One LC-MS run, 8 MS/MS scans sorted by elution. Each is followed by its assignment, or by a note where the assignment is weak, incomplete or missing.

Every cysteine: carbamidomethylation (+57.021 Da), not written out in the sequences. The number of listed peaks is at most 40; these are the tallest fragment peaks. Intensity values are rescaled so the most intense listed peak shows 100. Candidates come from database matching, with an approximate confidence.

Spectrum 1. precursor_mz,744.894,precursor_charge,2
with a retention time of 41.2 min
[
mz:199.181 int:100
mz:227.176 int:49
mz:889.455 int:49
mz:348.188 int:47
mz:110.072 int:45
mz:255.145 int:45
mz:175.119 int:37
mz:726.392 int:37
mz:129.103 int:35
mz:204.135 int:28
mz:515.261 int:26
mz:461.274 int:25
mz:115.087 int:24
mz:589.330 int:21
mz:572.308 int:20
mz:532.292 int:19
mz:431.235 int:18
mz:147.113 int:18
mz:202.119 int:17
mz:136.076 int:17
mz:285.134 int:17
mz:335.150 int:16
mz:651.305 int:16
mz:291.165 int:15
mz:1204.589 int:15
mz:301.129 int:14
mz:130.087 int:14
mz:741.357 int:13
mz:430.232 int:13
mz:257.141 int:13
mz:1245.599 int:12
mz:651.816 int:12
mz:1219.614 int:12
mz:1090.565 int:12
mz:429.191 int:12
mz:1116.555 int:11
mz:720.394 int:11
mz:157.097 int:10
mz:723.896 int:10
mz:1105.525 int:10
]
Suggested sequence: LLESR(cit)YHQIGSGK
Posterior probability: 75%
Not ruled out: LLESRYHQ(deam)IGSGK 15%; LLESRYHQIGSGK selected as M+1 10%
Source protein: Heterogeneous nuclear ribonucleoprotein D-like (HNRNPDL, O14979) | Observed mass: 1487.773 Da
Ions assigned for the first candidate: y1 +K = 147.113, y2 +G = 204.135, y3 +S = 291.165, y4 +G = 348.188, y5 +I = 461.274, y6 +Q = 589.330, y7 +H = 726.392, y8 +Y = 889.455, b2 +LL = 227.176, y1-H2O = 129.103, y1-NH3 = 130.087, y6-NH3 = 572.308, y9-NH3++ = 515.261, a2 = 199.181, int(YH) = 301.129, int(YHQ) = 429.191, immonium H = 110.072, immonium Y = 136.076

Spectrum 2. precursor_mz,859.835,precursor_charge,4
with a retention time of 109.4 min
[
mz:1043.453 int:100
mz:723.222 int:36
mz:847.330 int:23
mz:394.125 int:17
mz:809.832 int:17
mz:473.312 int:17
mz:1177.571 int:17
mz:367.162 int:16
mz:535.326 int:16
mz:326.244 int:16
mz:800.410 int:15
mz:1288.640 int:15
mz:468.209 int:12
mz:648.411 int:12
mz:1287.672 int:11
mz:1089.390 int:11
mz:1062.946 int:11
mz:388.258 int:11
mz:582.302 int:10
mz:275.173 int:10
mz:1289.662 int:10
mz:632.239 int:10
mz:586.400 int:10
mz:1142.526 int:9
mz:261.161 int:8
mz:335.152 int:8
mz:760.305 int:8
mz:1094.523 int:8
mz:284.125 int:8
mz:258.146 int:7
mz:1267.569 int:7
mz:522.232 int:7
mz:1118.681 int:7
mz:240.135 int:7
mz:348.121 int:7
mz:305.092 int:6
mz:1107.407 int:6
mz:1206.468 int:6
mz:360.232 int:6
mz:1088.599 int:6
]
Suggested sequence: (ac)-M(ox)DGCFCPEGTVYDDIGDSGCVPVSQCHCR
Posterior probability: 90%
Not ruled out: nothing close
PTMs: acetylation on the N-terminus and oxidation on M1 | Source protein: Mucin-2 (MUC2, Q02817) | Observed mass: 3435.311 Da
Ions assigned: y2 +CR = 335.152, y4 +CH = 632.239, y5 +Q = 760.305, y6 +S = 847.330, y8 +PV = 1043.453, y8++ = 522.232, y9 +V = 1142.526, y14++ = 809.832, y18++ = 1062.946, int(GTV-H2O) = 240.135, int(GTV) = 258.146, int(PEG) = 284.125, int(SGC) = 305.092, int(YDD) = 394.125

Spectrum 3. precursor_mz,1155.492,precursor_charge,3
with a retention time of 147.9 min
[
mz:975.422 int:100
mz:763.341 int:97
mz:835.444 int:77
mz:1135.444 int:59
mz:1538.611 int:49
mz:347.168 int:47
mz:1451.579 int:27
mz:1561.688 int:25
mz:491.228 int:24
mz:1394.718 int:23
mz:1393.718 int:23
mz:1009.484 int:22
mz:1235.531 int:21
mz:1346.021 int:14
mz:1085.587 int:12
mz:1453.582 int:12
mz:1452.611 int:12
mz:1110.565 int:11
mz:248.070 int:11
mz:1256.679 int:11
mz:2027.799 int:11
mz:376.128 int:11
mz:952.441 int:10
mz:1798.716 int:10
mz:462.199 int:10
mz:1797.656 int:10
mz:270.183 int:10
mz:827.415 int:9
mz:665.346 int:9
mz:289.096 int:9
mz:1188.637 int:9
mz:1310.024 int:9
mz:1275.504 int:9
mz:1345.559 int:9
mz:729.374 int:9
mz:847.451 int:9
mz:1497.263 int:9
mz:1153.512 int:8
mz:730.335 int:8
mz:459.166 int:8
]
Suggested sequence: ALSCQTLAAGYYHTECVSGCVCPDGLMDDGR selected as M+1
Posterior probability: 90%
Not ruled out: nothing close
PTMs: only the fixed ones | Source protein: Mucin-2 (MUC2, Q02817) | Observed mass: 3463.454 Da (M+1 peak)
Ions assigned: y3 +DGR = 347.168, y4 +D = 462.199, y7 +GLM = 763.341, y9 +PD = 975.422, y10 +C = 1135.444, y13 +GCV = 1451.579, y14 +S = 1538.611, y18 = 2027.799, y23++ = 1310.024, y24++ +A = 1345.559, y26++ +TL = 1452.611, b8-H2O = 827.415, int(SC) = 248.070, int(CQ) = 289.096, int(SCQ) = 376.128

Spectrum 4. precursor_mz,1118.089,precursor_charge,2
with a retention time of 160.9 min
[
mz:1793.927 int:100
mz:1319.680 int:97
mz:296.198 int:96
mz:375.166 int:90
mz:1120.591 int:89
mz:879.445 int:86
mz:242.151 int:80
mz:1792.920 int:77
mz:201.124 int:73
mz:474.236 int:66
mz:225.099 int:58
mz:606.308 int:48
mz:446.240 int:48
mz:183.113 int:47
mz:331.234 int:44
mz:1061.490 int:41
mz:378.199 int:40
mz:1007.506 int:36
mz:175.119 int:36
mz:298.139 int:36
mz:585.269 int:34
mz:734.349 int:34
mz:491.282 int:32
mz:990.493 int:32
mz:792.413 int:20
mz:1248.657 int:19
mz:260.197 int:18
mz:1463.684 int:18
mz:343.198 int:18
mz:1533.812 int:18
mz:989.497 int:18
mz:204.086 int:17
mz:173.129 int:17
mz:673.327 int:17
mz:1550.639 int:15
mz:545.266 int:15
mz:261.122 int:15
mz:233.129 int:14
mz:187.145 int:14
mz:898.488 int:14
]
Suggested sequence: VTLQPYNVAQLQSSVDLSGSK selected as M+1
Posterior probability: 90%
Not ruled out: nothing close
PTMs: none | Source protein: IgGFc-binding protein (FCGBP, Q9Y6R7) | Observed mass: 2234.163 Da (M+1 peak)
Ions assigned: y4 = 378.199, y5 +L = 491.282, y6 +D = 606.308, y8 +SV = 792.413, y9 +S = 879.445, y10 +Q = 1007.506, y11 +L = 1120.591, y12 +Q = 1248.657, y13 +A = 1319.680, y17 = 1792.920, b2 +VT = 201.124, y10-H2O = 989.497, b2-H2O = 183.113, b3-H2O = 296.198, a2 = 173.129, int(PY-CO) = 233.129, int(LQ) = 242.151, int(PY) = 261.122, int(TLQ) = 343.198, int(PYN) = 375.166, int(PYNV) = 474.236, y10-H2O iso1 = 990.493, y17 iso1 = 1793.927

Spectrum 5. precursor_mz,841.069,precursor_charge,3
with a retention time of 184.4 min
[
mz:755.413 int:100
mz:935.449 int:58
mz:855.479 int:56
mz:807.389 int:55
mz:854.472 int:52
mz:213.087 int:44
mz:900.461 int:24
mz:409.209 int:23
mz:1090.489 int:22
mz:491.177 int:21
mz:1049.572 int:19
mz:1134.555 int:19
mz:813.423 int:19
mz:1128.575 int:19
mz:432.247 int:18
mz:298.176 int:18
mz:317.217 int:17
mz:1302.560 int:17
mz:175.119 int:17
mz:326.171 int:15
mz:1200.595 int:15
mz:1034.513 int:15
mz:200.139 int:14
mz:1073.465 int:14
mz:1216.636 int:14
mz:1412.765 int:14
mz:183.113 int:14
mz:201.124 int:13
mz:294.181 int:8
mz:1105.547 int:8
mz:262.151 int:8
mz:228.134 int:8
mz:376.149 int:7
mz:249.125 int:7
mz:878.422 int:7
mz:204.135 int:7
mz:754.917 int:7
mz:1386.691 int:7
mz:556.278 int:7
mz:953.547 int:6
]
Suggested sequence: NIGDINQDGYPDIAVGAPYDDLGK selected as M+1
Posterior probability: 90%
Not ruled out: nothing close
PTMs: none | Source protein: Integrin alpha-6 (ITGA6, P23229) | Observed mass: 2520.185 Da (M+1 peak)
Ions assigned: y2 +GK = 204.135, y3 +L = 317.217, y4 +D = 432.247, y7 +PYD = 807.389, y8 +A = 878.422, y9 +G = 935.449, y10 +V = 1034.513, y11 +A = 1105.547, b2 +NI = 228.134, b10 = 1090.489, b12 +PD = 1302.560, b10-NH3 = 1073.465, a2 = 200.139, int(PDI) = 326.171, int(YPD) = 376.149, int(PYDD) = 491.177

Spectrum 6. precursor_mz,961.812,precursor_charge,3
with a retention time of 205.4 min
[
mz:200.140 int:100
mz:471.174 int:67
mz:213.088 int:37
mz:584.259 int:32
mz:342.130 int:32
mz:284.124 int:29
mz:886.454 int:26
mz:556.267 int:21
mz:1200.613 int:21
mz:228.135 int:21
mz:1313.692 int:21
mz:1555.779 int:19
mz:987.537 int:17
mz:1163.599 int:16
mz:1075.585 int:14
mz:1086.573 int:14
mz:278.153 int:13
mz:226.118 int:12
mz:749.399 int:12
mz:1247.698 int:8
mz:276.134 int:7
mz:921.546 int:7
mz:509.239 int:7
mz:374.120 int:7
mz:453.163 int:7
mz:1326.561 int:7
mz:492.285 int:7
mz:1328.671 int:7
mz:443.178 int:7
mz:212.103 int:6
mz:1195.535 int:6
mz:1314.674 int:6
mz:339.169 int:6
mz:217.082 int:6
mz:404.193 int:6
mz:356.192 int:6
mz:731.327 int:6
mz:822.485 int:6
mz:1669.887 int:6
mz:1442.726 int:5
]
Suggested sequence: NLPDEEIFQQLNQ(deam)LNSLHQETIMK
Posterior probability: 35%
Not ruled out: NLPDEEIFQ(deam)QLNQLNSLHQETIMK 20%; NLPDEEIFQQLN(deam)QLNSLHQETIMK 15%; NLPDEEIFQQ(deam)LNQLNSLHQETIMK 15%
The doubt is over which residue is modified.
Source protein: COMM domain-containing protein 8 (COMMD8, Q9NX08) | Observed mass: 2882.414 Da
Ions assigned for the first candidate: y2 +MK = 278.153, y4 +TI = 492.285, y6 +QE = 749.399, y7 +H = 886.454, y9 +SL = 1086.573, y10 +N = 1200.613, y11 +L = 1313.692, y12 +Q(deam) = 1442.726, y14 +LN = 1669.887, y22++ = 1328.671, b2 +NL = 228.135, a2 = 200.140, int(PDE) = 342.130, int(DEE) = 374.120, int(FQQ) = 404.193, int(PDEE) = 471.174, int(PDEEI) = 584.259, int(PDEEIF) = 731.327

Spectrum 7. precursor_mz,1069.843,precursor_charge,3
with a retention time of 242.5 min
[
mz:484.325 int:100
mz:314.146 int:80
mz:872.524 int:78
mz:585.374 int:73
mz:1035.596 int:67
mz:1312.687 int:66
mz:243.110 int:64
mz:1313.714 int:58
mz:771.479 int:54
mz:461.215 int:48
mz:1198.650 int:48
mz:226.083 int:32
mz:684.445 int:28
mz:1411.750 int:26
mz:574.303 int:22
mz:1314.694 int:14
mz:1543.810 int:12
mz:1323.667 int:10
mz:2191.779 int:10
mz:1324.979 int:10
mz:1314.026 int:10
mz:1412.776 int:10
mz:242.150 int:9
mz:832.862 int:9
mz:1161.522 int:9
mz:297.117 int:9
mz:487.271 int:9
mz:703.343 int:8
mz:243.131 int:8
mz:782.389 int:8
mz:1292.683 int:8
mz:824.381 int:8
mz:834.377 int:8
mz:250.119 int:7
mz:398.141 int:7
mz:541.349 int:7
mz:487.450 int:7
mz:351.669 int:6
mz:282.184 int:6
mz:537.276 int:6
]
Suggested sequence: NQAFIEMNTEEAANTMVNYYTSVTPVLR selected as M+1
Posterior probability: 75%
Not ruled out: NQAFIEMNTEEAAN(deam)TMVNYYTSVTPVLR 5%; NQAFIEMN(deam)TEEAANTMVNYYTSVTPVLR 5%
Source protein: Polypyrimidine tract-binding protein 1 (PTBP1, P26599) | Observed mass: 3206.507 Da (M+1 peak)
Ions assigned for the first candidate: y4 = 484.325, y5 +T = 585.374, y6 +V = 684.445, y7 +S = 771.479, y8 +T = 872.524, y9 +Y = 1035.596, y10 +Y = 1198.650, y11 +N = 1312.687, y12 +V = 1411.750, b2 +NQ = 243.110, b3 +A = 314.146, b4 +F = 461.215, b5 +I = 574.303, b6 +E = 703.343, b7 +M = 834.377, b2-NH3 = 226.083, b3-NH3 = 297.117

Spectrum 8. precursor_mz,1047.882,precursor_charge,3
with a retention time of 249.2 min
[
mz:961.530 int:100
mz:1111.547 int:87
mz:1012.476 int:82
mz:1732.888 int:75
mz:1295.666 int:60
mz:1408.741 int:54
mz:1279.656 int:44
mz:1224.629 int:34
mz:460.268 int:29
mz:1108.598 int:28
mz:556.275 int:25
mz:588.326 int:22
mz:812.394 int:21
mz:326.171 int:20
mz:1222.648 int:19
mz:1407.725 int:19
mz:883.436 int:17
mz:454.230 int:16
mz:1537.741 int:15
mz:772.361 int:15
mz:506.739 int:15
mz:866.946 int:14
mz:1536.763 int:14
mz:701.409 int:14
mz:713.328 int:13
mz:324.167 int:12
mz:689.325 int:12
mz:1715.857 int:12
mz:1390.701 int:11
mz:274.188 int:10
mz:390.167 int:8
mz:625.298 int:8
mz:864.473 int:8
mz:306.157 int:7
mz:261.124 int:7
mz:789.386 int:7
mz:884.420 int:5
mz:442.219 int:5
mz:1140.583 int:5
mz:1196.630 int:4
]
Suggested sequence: SVHPYEVAEVIALPVEQGNFPYLQWVR selected as M+1
Posterior probability: 90%
Not ruled out: nothing close
PTMs: none | Source protein: Protein CutA (CUTA, O60888) | Observed mass: 3140.624 Da (M+1 peak)
Ions assigned: y2 +VR = 274.188, y3 +W = 460.268, y4 +Q = 588.326, y5 +L = 701.409, y6 +Y = 864.473, y7 +P = 961.530, y8 +F = 1108.598, y9 +N = 1222.648, y10 +G = 1279.656, y11 +Q = 1407.725, y12 +E = 1536.763, y14 +PV = 1732.888, y14++ = 866.946, b3 +SVH = 324.167, b6 +PYE = 713.328, b7 +V = 812.394, b8 +A = 883.436, b8++ = 442.219, b9 +E = 1012.476, b9++ = 506.739, b10 +V = 1111.547, b10++ = 556.275, b11 +I = 1224.629, b12 +A = 1295.666, b13 +L = 1408.741, y11-NH3 = 1390.701, y14-NH3 = 1715.857, b3-H2O = 306.157, a11 = 1196.630, int(PY) = 261.124, int(PVE) = 326.171, int(PYE) = 390.167, int(PVEQ) = 454.230, int(PVEQGN) = 625.298

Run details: The analysed material came from Homo sapiens. Conditions of this sample: material: colon mucosa biopsy; clinical group: rheumatoid arthritis, gastrointestinal healthy; method: label-free LC-MS/MS, Q Exactive Plus, positive DDA. The peptides come from proteins digested with trypsin. Peptide fragmentation: HCD.